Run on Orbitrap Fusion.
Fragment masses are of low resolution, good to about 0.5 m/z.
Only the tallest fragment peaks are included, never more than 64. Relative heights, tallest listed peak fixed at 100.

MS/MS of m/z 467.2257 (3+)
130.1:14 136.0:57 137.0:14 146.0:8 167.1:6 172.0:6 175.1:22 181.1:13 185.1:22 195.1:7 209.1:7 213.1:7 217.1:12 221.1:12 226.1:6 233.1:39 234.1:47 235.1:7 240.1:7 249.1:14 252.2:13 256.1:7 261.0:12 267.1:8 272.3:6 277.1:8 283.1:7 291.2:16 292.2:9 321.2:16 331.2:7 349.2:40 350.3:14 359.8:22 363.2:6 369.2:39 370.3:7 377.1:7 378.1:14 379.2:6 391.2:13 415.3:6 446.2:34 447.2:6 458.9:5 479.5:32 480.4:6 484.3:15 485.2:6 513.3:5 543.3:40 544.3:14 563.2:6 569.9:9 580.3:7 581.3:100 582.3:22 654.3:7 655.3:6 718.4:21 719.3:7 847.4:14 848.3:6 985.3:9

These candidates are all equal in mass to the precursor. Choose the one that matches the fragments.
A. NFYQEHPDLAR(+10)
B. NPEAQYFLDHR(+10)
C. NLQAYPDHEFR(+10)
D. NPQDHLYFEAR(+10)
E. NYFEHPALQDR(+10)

Choose A, NFYQEHPDLAR(+10). b and y ion matches: 11 for A, 2 for B, 1 for C, 3 for D and 1 for E.

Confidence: confident
Peak annotations: 581.3 is y5, 136.0 is Y immonium, 234.1 is a2, 369.2 is y3, 582.3 is y5 M+1, 359.8 is y6^2+, 185.1 is y1, 718.4 is y6, 291.2 is y5^2+, 484.3 is y4, 847.4 is y7, 569.9 is y9^2+, 256.1 is y2, 370.3 is y3 M+1, 719.3 is y6 M+1, 485.2 is y4 M+1, 415.3 is y7-H2O^2+, 848.3 is y7 M+1, 167.1 is y1-H2O, 458.9 is b7^2+